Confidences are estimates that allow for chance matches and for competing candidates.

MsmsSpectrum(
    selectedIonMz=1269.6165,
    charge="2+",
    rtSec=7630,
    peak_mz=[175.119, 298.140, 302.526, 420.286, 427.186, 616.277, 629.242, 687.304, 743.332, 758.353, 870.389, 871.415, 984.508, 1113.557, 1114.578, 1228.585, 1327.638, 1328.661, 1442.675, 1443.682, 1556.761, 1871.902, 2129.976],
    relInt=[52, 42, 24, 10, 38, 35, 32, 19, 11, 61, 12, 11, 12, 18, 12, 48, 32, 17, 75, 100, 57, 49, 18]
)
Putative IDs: {"AGLPAEDTDLIDVDELIAAYYDR": "60%", "AGLPAEESDLIDVDELIAAYYDR": "40%"}
The fragments do not clearly separate these candidates.
Neutral mass: 2537.218 Da
Peaks accounted for under the best match:
* 175.119 = y1
* 298.140 = PAE internal
* 616.277 = y4
* 629.242 = PAEDTD internal
* 687.304 = y5
* 758.353 = y6
* 870.389 = b9
* 871.415 = y7
* 984.508 = y8
* 1113.557 = y9
* 1228.585 = y10
* 1327.638 = y11
* 1442.675 = y12
* 1443.682 = y12 M+1

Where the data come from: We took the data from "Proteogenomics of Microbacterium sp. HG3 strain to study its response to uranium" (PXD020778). The sample under study is from Microbacterium sp. Sample details: strain: HG3. The enzyme used for digestion was trypsin. Mass spectrometer used: Q Exactive HF.